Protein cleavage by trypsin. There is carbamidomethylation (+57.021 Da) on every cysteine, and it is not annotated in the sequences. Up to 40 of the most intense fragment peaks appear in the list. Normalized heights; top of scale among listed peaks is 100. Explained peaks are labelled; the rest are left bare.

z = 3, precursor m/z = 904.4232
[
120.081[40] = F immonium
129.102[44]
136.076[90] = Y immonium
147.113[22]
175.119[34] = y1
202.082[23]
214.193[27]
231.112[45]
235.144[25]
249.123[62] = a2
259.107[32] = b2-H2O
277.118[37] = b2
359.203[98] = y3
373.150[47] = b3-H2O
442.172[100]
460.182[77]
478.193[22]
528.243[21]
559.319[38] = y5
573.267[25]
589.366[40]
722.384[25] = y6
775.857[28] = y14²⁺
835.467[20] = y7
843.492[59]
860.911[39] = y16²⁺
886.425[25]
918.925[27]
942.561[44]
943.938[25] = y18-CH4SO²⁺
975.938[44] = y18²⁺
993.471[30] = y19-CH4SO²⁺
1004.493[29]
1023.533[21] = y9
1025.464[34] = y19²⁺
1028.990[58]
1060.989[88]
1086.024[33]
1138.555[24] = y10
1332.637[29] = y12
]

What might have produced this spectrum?
EFNTIGVDDGIAM(ox)GHDGMLYSLPSR, secure

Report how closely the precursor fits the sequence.
m/z calculated: 904.4195. Resulting error: +4.1 ppm.

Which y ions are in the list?
y1, y3, y5, y6, y7, y9, y10, y12, y14, y16, y18 and y19.

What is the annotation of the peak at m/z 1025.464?
m/z 1025.464 represents y19²⁺, namely the last 19 residues (VDDGIAMGHDGMLYSLPSR), charge 2+.

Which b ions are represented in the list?
b2.